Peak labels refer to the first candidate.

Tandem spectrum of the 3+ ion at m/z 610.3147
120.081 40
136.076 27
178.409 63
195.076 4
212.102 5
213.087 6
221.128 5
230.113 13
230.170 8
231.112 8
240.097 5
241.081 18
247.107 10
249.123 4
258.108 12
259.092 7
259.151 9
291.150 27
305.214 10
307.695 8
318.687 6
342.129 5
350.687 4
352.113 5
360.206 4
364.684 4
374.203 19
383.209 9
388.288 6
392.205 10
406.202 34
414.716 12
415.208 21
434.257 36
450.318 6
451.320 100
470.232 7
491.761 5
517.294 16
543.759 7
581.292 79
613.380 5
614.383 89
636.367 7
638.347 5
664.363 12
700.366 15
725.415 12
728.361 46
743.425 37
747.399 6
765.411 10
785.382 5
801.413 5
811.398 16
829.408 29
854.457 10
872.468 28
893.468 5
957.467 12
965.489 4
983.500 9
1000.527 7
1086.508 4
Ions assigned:
- y1, 451.320
- y2, 614.383
- y2 2+, 307.695
- y3, 743.425
- y4, 872.468
- y5, 1000.527
- b1, 434.257
- b2, 581.292
- b3, 728.361
- b4, 829.408
- b5, 957.467
- b6, 1086.508
- y3-H2O, 725.415
- y4-H2O, 854.457
- y5-NH3, 983.500
- y5-H2O 2+, 491.761
- b2-CH4SO, 517.294
- b3-CH4SO, 664.363
- b4-CH4SO, 765.411
- b4-H2O, 811.398
- b5-CH4SO, 893.468
- a3, 700.366
- a4, 801.413
- int TQ-H2O, 212.102
- int FT-CO, 221.128
- int TQ, 230.113
- int FT-H2O, 231.112
- int QE-H2O, 240.097
- int EE-H2O, 241.081
- int FT, 249.123
- int QE, 258.108
- int EE, 259.092
- imm(F), 120.081
- imm(Y), 136.076
- tag ion, 305.214
Call: [TMTpro]-EM[Oxidation]FTQEEYK[TMTpro]
Confidence: 99%
Modifications: a TMTpro tag on the N-terminus, oxidation on M2 and a TMTpro tag on K9
Molecular formula: C69[13C]14H127N13[15N]4O26S
Intensity explained: 70%
Source protein: UPF0489 protein C5orf22 (C5orf22, Q49AR2)
Organism: Homo sapiens
Residues the ladder does not order: none

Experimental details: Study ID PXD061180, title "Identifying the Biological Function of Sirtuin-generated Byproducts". The sample material stems from Homo sapiens. For digestion, trypsin was used. MS2 spectra: HCD, acquired on Orbitrap Fusion Lumos.